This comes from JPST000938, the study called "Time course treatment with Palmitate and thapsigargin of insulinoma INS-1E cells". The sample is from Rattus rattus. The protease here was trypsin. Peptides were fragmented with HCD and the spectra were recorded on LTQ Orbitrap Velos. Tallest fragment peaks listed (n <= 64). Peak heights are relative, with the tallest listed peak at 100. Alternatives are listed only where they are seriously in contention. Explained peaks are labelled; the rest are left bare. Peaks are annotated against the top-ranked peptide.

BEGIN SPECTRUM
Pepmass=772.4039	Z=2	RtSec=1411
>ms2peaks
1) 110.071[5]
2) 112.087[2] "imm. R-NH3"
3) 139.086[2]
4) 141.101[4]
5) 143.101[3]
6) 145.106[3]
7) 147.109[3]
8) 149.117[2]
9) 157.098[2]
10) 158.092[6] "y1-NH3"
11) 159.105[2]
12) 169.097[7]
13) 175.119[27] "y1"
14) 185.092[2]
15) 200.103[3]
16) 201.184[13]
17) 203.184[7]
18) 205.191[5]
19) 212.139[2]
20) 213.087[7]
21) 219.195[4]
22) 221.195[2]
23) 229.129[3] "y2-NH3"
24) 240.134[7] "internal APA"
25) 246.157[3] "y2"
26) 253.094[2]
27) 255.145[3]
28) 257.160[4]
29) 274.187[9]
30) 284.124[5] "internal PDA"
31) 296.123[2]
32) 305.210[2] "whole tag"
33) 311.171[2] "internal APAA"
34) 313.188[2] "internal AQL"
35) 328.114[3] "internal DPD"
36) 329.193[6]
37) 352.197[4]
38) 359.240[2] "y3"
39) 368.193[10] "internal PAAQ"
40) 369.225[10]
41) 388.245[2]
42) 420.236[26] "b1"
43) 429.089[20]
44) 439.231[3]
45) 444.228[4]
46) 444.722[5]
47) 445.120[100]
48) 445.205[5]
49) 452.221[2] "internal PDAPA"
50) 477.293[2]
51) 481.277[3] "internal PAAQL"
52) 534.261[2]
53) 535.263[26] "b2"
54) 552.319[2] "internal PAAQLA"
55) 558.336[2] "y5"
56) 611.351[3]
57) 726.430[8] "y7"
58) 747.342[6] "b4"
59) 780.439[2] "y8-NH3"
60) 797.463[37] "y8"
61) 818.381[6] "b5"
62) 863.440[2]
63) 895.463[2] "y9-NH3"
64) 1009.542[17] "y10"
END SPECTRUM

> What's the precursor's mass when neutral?
1542.793 Da = 2 × (m/z − 1.00728).

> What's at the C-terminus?
R, arginine.

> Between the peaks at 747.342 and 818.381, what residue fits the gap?
Observed 71.039, residue mass 71.037, matched to alanine (A).

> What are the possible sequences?
1) (+304.21)-DDPDAPAAQLAR (near certain)

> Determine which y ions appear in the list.
y1, y2, y3, y5, y7, y8 and y10.

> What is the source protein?
ProSAAS (Pcsk1n, Q9QXU9, Rattus norvegicus), residues 127 to 138.